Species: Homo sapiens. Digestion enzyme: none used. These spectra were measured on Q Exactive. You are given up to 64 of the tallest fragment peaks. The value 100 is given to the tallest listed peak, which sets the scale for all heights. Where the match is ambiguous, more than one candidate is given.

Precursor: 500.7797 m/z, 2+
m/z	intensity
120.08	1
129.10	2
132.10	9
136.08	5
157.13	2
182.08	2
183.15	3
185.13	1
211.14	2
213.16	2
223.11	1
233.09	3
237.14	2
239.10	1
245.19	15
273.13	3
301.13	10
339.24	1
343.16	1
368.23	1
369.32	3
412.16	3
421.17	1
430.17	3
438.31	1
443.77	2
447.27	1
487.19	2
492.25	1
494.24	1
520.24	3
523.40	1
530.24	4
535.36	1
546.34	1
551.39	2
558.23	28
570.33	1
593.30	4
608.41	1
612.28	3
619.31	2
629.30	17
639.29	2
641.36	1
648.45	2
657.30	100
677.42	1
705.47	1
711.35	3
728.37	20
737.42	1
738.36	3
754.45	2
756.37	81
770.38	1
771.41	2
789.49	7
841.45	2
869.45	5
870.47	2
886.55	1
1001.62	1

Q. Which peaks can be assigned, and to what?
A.
y1 +L 132.10
y2 +I 245.19
b2 +HY 301.13
b3 +E 430.17
b4 +G 487.19
b5 +A 558.23
b6 +V 657.30
b7 +V 756.37
b8 +I 869.45
b3-H2O 412.16
b6-H2O 639.29
b7-H2O 738.36
a2 273.13
a5 530.24
a6 629.30
a7 728.37
internal-VI 213.16
internal-YEGA 421.17
Imm-Y 136.08

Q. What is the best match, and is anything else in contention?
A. HYEGAVVIL
P(correct): 99%
Could also be: none

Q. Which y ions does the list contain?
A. y1 and y2.

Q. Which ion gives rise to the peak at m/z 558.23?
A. The ion b5 accounts for m/z 558.23: the first 5 residues (HYEGA), charge 1+.